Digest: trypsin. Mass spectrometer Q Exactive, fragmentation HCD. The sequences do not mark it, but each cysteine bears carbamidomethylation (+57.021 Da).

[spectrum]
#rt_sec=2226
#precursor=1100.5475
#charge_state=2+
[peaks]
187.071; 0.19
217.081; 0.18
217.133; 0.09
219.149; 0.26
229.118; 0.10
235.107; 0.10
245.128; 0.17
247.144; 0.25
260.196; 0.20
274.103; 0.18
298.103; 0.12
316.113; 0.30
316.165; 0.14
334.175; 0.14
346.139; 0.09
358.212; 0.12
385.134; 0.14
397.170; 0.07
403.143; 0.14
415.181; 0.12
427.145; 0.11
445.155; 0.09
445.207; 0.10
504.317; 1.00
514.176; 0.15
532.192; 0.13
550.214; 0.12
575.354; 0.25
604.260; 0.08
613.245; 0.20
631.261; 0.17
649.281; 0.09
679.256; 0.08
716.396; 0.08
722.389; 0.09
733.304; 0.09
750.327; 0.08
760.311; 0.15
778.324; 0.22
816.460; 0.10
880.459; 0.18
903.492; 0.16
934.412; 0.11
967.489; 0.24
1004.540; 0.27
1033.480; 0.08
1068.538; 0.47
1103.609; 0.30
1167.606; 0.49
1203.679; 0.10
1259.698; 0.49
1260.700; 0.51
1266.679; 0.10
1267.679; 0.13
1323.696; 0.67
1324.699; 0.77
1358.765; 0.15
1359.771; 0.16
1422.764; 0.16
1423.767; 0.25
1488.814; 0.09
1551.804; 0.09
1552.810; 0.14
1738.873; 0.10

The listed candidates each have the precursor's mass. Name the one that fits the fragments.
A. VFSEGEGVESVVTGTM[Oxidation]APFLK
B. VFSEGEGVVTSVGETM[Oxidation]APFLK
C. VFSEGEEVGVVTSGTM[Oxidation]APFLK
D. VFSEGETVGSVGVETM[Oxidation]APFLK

Final answer: C, VFSEGEEVGVVTSGTM[Oxidation]APFLK. How many b and y ions does each candidate match? 11 for A, 8 for B, 18 for C and 9 for D.

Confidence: confident, 99%
Annotation: 187.07 EG internal; 217.08 SE internal; 217.13 PF-CO internal; 219.15 a2+; 229.12 EV internal; 235.11 FS internal; 245.13 PF internal; 247.14 b2+; 260.20 y2+; 274.10 SEG internal; 298.10 EGE-H2O internal; 316.11 EGE internal; 316.17 b3-H2O+; 334.18 b3+; 358.21 PFL internal; 403.14 SEGE internal; 415.18 GEEV internal; 445.16 EGEE internal; 445.21 b4-H2O+; 504.32 y4+; 575.35 y5+; 649.28 b6+; 722.39 y6+; 750.33 a7+; 760.31 b7-H2O+; 778.32 b7+; 816.46 y8-CH4SO+; 880.46 y8+; 903.49 y9-CH4SO+; 934.41 b9+; 967.49 y9+; 1004.54 y10-CH4SO+; 1033.48 b10+; 1068.54 y10+; 1103.61 y11-CH4SO+; 1167.61 y11+; 1259.70 y13-CH4SO+; 1260.70 y13-CH4SO+ M+1; 1266.68 y12+; 1267.68 y12+ M+1; 1323.70 y13+; 1324.70 y13+ M+1; 1358.77 y14-CH4SO+; 1359.77 y14-CH4SO+ M+1; 1422.76 y14+; 1423.77 y14+ M+1; 1551.80 y15+; 1552.81 y15+ M+1